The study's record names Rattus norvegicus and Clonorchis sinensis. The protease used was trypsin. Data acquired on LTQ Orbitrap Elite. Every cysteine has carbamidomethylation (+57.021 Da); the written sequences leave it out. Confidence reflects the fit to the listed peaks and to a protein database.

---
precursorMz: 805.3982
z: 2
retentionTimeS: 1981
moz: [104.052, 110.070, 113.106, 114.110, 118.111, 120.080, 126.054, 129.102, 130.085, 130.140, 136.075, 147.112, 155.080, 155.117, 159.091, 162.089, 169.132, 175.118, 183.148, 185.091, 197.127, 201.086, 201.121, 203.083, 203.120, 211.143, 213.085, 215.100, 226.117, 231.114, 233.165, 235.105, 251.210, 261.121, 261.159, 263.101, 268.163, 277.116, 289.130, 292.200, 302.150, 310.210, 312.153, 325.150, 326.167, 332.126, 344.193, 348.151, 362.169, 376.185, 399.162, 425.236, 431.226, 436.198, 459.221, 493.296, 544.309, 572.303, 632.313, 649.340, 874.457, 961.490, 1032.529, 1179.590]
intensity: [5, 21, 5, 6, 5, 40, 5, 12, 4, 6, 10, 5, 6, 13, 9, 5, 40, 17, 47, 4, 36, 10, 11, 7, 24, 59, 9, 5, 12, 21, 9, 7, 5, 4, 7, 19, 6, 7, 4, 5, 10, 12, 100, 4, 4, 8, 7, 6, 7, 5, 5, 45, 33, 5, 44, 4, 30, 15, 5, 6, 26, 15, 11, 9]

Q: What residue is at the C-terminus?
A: Arginine, R.

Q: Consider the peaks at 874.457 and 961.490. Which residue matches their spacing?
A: The observed gap, 87.033, agrees with the residue mass of serine (S), 87.032.

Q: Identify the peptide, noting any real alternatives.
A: VMAEFASPGAPVFMR [very strong]

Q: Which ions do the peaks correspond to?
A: 104.05 is Imm-M; 120.08 is Imm-F; 175.12 is y1+; 203.12 is a2+; 226.12 is internal PGA; 231.11 is b2+; 268.16 is internal APV; 289.13 is y2-NH3+; 302.15 is b3+; 332.13 is internal MAE; 344.19 is internal PVF; 348.15 is internal AEF; 436.20 is y3-NH3+; 632.31 is y5-NH3+; 649.34 is y5+; 874.46 is y8+; 961.49 is y9+; 1032.53 is y10+; 1179.59 is y11+

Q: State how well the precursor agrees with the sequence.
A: The theoretical value, m/z 805.3969, yields a relative error of +1.6 ppm.

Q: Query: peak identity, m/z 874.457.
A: For m/z 874.457, the assignment is y8+: the last 8 residues (PGAPVFMR), charge 1+.

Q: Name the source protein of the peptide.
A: Cytidine deaminase (CLF_102855, G7YN75, Clonorchis sinensis), residues 100 to 114.